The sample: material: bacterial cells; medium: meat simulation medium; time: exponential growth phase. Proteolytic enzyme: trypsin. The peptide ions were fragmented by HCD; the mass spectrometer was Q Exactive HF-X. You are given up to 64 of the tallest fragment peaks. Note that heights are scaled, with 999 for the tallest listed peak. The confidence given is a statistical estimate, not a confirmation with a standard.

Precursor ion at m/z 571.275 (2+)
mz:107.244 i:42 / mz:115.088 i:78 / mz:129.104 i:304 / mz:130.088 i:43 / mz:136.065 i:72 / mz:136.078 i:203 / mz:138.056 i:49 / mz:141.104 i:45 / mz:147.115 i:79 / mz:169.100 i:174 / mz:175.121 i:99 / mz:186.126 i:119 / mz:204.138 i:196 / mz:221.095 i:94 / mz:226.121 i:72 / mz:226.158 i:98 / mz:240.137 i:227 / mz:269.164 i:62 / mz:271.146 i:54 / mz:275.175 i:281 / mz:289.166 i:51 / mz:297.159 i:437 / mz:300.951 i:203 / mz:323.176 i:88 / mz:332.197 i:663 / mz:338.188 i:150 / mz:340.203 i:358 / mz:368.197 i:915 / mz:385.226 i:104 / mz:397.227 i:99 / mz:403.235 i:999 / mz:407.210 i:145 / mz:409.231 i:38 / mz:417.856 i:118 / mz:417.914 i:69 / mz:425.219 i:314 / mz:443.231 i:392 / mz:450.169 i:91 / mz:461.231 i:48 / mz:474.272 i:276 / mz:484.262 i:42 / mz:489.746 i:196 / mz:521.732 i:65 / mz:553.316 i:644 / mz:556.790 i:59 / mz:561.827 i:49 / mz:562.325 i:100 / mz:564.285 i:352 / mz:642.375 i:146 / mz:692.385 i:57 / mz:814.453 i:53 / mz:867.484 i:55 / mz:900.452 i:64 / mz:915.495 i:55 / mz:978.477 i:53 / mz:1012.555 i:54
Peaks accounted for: 175.121 y1, 338.188 y2, 564.285 y4, 692.385 y5, 461.231 y7 2+, 978.477 y8, 489.746 y8 2+, 221.095 b2, 450.169 b4, 136.078 Imm-Y
Peptide: YGNDKPEYR (confidence 0.90)
Modified residues: none
Elemental formula: C50H72N14O17
Calculated monoisotopic mass: 1140.5200 Da
Share of listed intensity explained: 13%
Cleavages seen: 6 of 8